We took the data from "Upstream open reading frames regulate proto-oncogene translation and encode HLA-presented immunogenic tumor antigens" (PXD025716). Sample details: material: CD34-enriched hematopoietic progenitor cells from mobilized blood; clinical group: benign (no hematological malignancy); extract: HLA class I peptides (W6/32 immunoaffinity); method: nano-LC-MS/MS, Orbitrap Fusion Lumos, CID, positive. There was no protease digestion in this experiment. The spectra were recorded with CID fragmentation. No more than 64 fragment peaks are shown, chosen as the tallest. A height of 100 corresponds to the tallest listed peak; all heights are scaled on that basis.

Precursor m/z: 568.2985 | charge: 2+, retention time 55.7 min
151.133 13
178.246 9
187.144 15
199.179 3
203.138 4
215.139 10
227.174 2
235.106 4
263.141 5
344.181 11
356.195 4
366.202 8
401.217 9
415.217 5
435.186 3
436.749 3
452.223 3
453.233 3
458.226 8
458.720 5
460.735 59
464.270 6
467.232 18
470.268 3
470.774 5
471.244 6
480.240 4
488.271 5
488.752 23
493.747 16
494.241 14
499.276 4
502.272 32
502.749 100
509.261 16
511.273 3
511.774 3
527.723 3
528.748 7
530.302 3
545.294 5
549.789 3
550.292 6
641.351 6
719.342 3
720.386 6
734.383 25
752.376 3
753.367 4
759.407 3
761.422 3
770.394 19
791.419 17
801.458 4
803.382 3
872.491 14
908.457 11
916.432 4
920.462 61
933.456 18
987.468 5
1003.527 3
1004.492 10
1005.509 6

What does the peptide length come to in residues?
Number of residues: 9.

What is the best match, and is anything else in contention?
QRVWAEYAL
ID confidence: probable

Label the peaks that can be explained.
- 203.138: y2
- 366.202: y3
- 435.186: internal AEYA
- 458.226: b7-H2O^2+
- 458.720: b7-NH3^2+
- 467.232: b7^2+
- 493.747: b8-H2O^2+
- 494.241: b8-NH3^2+
- 502.749: b8^2+
- 641.351: b5
- 753.367: b6-NH3
- 770.394: b6
- 916.432: b7-NH3
- 933.456: b7
- 987.468: b8-NH3
- 1004.492: b8

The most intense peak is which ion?
At m/z 502.749: b8^2+, corresponding to the first 8 residues (QRVWAEYA), charge 2+.

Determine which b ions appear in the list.
b5, b6, b7 and b8.

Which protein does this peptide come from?
Pre-mRNA-processing-splicing factor 8 (PRPF8, Q6P2Q9), residues 1383 to 1391.

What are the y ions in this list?
y2 and y3.